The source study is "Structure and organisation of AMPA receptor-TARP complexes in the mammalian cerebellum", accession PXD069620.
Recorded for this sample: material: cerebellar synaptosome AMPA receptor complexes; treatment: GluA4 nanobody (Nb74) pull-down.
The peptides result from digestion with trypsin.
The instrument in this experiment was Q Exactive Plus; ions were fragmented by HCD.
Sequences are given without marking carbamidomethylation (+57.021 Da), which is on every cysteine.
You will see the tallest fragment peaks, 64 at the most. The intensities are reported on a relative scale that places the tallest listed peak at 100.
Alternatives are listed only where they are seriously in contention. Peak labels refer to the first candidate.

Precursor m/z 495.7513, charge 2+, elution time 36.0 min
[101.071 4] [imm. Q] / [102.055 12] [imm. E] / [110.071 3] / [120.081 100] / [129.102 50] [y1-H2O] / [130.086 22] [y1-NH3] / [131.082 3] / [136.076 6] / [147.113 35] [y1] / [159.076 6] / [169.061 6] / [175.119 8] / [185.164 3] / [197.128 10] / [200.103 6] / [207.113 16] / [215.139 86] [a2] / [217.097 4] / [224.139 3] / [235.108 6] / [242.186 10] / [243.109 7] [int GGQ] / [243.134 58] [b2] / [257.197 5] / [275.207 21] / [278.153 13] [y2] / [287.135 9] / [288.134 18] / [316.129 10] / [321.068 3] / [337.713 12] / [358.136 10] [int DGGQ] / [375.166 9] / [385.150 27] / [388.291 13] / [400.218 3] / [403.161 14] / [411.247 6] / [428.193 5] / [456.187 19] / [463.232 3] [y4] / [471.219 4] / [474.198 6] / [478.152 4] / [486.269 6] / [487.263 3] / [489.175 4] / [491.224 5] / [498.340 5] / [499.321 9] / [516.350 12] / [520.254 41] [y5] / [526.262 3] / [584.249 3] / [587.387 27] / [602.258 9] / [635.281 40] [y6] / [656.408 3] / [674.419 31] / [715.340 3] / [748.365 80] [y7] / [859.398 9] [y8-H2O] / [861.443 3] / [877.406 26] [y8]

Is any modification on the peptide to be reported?
Modifications to report: none.

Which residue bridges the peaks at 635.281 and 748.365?
The peaks are 113.084 apart, matching leucine or isoleucine (L/I) with residue mass 113.084.

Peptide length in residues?
9 residues.

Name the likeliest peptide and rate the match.
LELDGGQMK (0.99)